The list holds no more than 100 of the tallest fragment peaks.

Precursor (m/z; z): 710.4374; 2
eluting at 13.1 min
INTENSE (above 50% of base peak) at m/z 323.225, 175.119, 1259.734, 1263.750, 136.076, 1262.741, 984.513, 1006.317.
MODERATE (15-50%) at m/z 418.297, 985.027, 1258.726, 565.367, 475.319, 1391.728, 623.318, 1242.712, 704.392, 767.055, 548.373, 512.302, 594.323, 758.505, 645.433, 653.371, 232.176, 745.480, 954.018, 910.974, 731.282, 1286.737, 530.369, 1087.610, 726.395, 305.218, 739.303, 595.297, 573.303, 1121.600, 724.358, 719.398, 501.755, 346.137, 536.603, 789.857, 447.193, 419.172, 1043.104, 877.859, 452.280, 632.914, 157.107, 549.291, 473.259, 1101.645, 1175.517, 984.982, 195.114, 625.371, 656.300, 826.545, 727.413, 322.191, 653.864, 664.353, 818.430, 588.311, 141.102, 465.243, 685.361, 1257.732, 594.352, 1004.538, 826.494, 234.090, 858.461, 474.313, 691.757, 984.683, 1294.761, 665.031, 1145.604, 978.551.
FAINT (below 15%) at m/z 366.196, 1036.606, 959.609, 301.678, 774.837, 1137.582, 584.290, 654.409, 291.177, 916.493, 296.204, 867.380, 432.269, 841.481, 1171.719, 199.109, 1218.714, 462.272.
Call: [TMTpro]-LGIGLLLC[Carbamidomethyl]TR
Est. probability: 90%
Modifications: a TMTpro tag on the N-terminus and carbamidomethylation on C8
Monoisotopic mass: 1418.8604 Da
Error: -0.1 ppm
Cleavages seen: 7 of 9
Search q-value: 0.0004
Species: Homo sapiens
Peak labels:
ion	m/z
y1	175.12
y4	549.29
b1	418.30
b2	475.32
b4	645.43
b5	758.51
b7	984.68
y1-H2O	157.11
y3-NH3	419.17

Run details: The sample under study is from Homo sapiens. Peptides were produced with trypsin as the protease. Spectra were recorded on Orbitrap Astral using HCD fragmentation.